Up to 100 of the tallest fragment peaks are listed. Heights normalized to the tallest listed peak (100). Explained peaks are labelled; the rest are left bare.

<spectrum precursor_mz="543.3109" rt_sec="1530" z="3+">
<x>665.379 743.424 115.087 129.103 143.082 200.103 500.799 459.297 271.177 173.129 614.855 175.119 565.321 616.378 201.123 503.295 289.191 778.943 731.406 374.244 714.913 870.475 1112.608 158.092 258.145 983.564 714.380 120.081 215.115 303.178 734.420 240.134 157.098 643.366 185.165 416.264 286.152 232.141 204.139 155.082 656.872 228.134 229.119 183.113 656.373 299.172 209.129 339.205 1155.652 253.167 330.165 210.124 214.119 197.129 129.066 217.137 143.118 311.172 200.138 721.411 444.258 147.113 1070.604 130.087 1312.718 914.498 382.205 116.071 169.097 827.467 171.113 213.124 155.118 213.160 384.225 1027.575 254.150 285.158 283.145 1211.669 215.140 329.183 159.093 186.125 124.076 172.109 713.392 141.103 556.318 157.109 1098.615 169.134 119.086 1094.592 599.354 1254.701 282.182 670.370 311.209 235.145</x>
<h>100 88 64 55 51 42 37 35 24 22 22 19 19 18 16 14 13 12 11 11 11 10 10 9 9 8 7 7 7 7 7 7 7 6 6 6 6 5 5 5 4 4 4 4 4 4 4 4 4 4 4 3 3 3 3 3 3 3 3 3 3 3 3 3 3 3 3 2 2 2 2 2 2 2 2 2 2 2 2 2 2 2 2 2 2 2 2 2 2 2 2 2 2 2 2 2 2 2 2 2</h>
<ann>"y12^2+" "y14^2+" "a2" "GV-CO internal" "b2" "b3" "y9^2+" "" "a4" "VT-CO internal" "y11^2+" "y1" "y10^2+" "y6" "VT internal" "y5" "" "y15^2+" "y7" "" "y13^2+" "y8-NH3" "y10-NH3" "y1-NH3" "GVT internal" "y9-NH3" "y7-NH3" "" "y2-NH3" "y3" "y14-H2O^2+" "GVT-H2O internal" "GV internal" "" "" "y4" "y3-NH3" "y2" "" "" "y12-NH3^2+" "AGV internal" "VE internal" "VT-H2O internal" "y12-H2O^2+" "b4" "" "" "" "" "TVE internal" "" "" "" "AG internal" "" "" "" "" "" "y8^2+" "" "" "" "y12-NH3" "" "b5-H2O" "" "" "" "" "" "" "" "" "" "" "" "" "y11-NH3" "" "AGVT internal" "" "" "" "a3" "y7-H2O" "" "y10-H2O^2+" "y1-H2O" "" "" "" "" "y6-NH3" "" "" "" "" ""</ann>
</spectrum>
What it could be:
  AAGVTVELRDISLAGR | 99%
Modifications: none | Chemical formula: C69H122N22O23 | Calculated mass: 1626.9053 Da | Error: +3.4 ppm | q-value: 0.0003 | Species: Nitrospira moscoviensis | Order not fixed by the main ion series: none

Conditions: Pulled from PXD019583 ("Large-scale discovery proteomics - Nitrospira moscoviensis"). Sample from Nitrospira moscoviensis. Recorded for this sample: strain: M-1; genome: NZ_CP011801.1; material: cells; medium: NOB mineral salts medium with nitrite; setting: membrane bioreactor, steady state; extract: membrane protein fraction (DDM solubilised). Proteolysis: trypsin. Instrument | Q Exactive.